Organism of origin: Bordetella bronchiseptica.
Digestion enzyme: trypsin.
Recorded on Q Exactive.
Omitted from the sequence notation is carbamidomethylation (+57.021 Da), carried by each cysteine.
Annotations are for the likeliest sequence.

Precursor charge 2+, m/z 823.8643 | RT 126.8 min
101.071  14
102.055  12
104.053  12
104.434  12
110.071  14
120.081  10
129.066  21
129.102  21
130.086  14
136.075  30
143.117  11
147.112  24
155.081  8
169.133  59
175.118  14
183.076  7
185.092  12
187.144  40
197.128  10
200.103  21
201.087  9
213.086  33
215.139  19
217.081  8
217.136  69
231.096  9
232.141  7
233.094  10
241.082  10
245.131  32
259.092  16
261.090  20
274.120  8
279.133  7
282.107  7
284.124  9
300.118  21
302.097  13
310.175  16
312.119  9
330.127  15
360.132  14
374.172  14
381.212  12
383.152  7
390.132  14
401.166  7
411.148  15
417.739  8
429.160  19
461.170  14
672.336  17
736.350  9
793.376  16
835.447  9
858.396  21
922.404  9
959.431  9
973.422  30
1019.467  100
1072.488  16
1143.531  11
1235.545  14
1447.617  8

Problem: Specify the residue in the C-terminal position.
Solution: The residue is arginine (R).

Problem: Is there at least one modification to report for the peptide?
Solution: The answer is no.

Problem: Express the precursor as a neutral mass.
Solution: Subtract 1.00728 from the m/z and multiply the result by 2: 1645.714 Da.

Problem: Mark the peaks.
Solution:
* 101.071 = a2
* 102.055 = immonium E
* 120.081 = immonium F
* 129.066 = b2
* 175.118 = y1
* 200.103 = b3
* 232.141 = y2
* 282.107 = int. PDS-H2O
* 284.124 = int. APD
* 300.118 = int. PDS
* 429.160 = int. PDSE
* 736.350 = y7
* 793.376 = y8
* 922.404 = y9
* 1019.467 = y10
* 1235.545 = y12
* 1447.617 = y14

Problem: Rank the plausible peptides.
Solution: {"GAAPDSEPEGGGGFWGR": "99%"}
Likely co-fragmented peptide: IMEEAVDGEYQAYK, charge 2, m/z 823.37; its peaks: y1 147.112, b2 245.131, y2 310.175, b3 374.172, y3 381.212, y5 672.336, y7 858.396, y8 973.422, y9 1072.488, y10 1143.531